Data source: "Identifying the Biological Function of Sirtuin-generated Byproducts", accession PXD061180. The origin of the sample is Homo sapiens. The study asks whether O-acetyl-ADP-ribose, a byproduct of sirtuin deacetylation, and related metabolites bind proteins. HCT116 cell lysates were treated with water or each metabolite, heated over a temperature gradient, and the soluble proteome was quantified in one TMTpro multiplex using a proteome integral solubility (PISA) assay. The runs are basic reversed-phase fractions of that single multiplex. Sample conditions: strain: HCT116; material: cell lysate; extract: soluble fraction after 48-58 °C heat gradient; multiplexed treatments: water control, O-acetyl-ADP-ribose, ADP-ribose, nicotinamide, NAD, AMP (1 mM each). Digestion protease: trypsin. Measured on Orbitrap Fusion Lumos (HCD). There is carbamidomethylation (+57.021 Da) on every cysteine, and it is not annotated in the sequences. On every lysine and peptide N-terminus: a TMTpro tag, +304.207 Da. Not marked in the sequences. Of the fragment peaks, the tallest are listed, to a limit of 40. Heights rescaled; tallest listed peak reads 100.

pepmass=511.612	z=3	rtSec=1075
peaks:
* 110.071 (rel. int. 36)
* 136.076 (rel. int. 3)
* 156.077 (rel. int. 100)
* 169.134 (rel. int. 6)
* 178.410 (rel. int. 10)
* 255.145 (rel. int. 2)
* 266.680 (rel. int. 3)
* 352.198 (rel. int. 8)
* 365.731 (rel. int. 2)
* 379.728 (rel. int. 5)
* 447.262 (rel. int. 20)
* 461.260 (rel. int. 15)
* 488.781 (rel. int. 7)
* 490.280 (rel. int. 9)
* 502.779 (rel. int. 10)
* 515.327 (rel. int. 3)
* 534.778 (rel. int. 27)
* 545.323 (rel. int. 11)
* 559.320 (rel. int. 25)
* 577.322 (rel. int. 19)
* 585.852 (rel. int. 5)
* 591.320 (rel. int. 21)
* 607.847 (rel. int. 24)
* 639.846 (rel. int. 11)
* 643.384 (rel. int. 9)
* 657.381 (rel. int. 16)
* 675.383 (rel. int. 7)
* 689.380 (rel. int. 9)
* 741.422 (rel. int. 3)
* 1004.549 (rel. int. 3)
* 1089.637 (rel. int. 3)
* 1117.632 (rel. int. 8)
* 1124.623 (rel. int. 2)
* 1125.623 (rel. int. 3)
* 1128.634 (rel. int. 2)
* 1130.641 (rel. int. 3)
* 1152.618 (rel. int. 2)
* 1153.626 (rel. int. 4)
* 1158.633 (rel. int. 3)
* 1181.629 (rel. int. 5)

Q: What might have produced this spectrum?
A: ARPEYM(ox)LPVH - 99%

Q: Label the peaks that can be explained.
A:
156.077 y1
255.145 y2
352.198 y3
266.680 b2++
379.728 b4++
461.260 b5++
534.778 b6++
1181.629 b7
591.320 b7++
639.846 b8++
689.380 b9++
515.327 b2-NH3
741.422 b4-NH3
1004.549 b6-CH4SO
1117.632 b7-CH4SO
490.280 precursor-CH4SO+++
110.071 immonium H
136.076 immonium Y

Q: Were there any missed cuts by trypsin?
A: Missed cleavages: none.

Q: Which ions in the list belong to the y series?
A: y1, y2 and y3.

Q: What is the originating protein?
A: Glycogen phosphorylase, brain form (PYGB, P11216), residues 193 to 202.

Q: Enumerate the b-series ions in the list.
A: b2, b4, b5, b6, b7, b8 and b9.